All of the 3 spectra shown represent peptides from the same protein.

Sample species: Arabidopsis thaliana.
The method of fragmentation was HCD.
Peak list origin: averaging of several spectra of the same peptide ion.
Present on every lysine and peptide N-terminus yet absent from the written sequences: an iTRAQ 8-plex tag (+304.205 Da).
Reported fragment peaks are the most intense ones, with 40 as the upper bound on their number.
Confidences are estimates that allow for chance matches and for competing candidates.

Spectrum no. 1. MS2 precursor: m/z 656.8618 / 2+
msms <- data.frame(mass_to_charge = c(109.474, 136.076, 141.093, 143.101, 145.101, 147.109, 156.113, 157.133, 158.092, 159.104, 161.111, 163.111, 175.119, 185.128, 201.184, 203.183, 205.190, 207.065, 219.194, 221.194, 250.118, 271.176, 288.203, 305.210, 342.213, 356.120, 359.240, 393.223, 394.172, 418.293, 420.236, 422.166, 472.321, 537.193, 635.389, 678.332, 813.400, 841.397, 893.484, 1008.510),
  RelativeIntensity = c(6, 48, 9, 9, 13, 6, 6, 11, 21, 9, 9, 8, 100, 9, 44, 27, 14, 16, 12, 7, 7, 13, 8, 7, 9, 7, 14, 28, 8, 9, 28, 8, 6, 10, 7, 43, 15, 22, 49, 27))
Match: DGSNYIALR
Confidence in the match: firm
Not ruled out: none found
Annotated peaks: 136.08 -> Imm-Y; 157.13 -> int IA-CO; 158.09 -> y1-NH3; 175.12 -> y1; 185.13 -> int IA; 271.18 -> y2-NH3; 288.20 -> y2; 305.21 -> tag ion; 342.21 -> y3-NH3; 359.24 -> y3; 420.24 -> b1; 422.17 -> int GSNY; 472.32 -> y4; 635.39 -> y5; 678.33 -> b4; 813.40 -> a5; 841.40 -> b5; 893.48 -> y8

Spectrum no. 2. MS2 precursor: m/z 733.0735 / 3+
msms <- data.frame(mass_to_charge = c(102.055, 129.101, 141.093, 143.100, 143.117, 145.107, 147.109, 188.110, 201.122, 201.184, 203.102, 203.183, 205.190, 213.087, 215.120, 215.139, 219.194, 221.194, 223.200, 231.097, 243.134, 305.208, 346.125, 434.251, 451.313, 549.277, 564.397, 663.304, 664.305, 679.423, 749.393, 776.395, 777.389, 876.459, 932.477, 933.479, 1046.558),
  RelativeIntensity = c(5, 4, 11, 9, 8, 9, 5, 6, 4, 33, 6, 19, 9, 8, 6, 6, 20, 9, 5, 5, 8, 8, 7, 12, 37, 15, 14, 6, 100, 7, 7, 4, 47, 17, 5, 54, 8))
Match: EDDIVGILETEDIK
Confidence in the match: firm
Not ruled out: none found
Annotated peaks: 102.06 -> Imm-E; 203.10 -> int ET-CO; 213.09 -> int ET-H2O; 215.14 -> int LE-CO; 231.10 -> int ET; 243.13 -> int LE; 305.21 -> tag ion; 346.13 -> int TED; 434.25 -> b1; 451.31 -> y1; 549.28 -> b2; 564.40 -> y2; 664.31 -> b3; 679.42 -> y3; 749.39 -> a4; 777.39 -> b4; 876.46 -> b5; 933.48 -> b6; 1046.56 -> b7

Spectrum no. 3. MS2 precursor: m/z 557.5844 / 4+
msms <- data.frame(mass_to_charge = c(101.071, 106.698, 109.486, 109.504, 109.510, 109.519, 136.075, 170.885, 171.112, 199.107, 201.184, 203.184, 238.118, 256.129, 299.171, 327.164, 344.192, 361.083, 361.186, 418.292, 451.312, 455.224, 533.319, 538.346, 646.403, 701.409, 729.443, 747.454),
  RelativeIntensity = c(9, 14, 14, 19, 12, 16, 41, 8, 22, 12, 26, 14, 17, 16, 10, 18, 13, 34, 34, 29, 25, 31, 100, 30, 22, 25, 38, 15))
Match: IDITVPTGAQIIYSK
Confidence in the match: firm
Not ruled out: none found
Annotated peaks: 101.07 -> Imm-Q; 136.08 -> Imm-Y; 171.11 -> int PT-CO; 199.11 -> int PT; 238.12 -> int PTG-H2O; 256.13 -> int PTG; 327.16 -> int PTGA; 418.29 -> b1; 451.31 -> y1; 455.22 -> int PTGAQ; 533.32 -> b2; 538.35 -> y2; 646.40 -> b3; 701.41 -> y3; 729.44 -> b4-H2O; 747.45 -> b4

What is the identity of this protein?
20 kDa chaperonin, chloroplastic (CPN20, O65282).

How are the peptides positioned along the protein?
IDITVPTGAQIIYSK (113-127), EDDIVGILETEDIK (145-158), DGSNYIALR (236-244).

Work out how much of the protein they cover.
They account for 38 of the protein's 253 residues (15%).